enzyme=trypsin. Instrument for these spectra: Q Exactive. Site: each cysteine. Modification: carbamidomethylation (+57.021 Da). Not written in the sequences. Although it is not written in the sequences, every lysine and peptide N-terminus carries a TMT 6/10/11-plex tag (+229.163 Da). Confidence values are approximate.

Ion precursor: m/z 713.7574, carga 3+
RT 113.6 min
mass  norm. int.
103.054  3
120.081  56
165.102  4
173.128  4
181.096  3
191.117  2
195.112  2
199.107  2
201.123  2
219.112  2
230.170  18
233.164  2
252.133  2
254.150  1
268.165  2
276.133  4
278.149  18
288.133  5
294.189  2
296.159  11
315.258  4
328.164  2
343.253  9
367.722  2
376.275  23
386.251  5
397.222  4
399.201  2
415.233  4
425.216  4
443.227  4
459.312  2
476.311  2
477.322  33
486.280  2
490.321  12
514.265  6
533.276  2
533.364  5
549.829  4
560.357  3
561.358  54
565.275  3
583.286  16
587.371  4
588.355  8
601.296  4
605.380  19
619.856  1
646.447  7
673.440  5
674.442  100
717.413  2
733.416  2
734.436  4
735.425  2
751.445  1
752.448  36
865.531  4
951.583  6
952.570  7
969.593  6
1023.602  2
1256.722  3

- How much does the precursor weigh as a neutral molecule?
  Subtract 1.00728 from the m/z and multiply the result by 3: 2138.250 Da.

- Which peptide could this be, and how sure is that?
  IFAIPPTFASIFQTK
Confidence: 99%
Other candidates: none

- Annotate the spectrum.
  376.275 (y1+); 477.322 (y2+); 605.380 (y3+); 752.448 (y4+); 865.531 (y5+); 952.570 (y6+); 1023.602 (y7+); 733.416 (y11++); 343.253 (b1+); 490.321 (b2+); 561.358 (b3+); 674.442 (b4+); 969.593 (b7+); 459.312 (y2-H2O+); 587.371 (y3-H2O+); 588.355 (y3-NH3+); 294.189 (y3-H2O++); 734.436 (y4-H2O+); 735.425 (y4-NH3+); 367.722 (y4-H2O++); 951.583 (b7-H2O+); 1256.722 (b10-H2O+); 315.258 (a1+); 533.364 (a3+); 646.447 (a4+); 173.128 (int SI-CO); 181.096 (int PT-H2O); 191.117 (int FA-CO); 195.112 (int PP); 199.107 (int PT); 201.123 (int SI); 219.112 (int FA); 276.133 (int FQ); 278.149 (int PPT-H2O); 296.159 (int PPT); 443.227 (int PPTF); 514.265 (int PPTFA); 601.296 (int PPTFAS); 120.081 (F immonium); 230.170 (intact tag)